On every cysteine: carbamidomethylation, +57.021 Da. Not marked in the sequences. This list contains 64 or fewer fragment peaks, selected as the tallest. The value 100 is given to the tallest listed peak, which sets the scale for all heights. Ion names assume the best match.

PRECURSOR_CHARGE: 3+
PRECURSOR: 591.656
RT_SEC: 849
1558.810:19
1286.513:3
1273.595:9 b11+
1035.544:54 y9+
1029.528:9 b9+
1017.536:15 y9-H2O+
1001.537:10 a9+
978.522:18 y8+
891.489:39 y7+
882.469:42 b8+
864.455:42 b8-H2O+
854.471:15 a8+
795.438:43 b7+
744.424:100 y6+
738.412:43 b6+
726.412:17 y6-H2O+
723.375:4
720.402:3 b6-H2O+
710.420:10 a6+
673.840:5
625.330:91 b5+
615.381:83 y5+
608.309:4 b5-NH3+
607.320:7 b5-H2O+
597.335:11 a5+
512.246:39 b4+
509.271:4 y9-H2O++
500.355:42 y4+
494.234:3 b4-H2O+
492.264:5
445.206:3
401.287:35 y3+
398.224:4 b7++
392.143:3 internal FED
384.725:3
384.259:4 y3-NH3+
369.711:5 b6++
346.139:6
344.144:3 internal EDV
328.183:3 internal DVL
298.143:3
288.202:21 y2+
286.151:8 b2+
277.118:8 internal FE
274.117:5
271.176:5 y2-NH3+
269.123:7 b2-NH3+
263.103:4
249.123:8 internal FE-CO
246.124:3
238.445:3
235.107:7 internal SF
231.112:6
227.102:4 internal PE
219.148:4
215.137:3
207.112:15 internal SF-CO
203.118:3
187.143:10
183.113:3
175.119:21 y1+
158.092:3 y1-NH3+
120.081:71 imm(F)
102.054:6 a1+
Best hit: ERPELLGSFEDVLIR (very strong)
Modified residues: none; Molecular formula: C79H129N21O25; Calculated mass: 1771.9468 Da; Backbone bonds with an ion: 12 of 14

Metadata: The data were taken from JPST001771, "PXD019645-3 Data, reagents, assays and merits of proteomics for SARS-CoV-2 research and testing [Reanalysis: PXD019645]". Experimental condition: material: cells. Proteolysis was carried out with trypsin. The mass spectrometer was Orbitrap Fusion Lumos.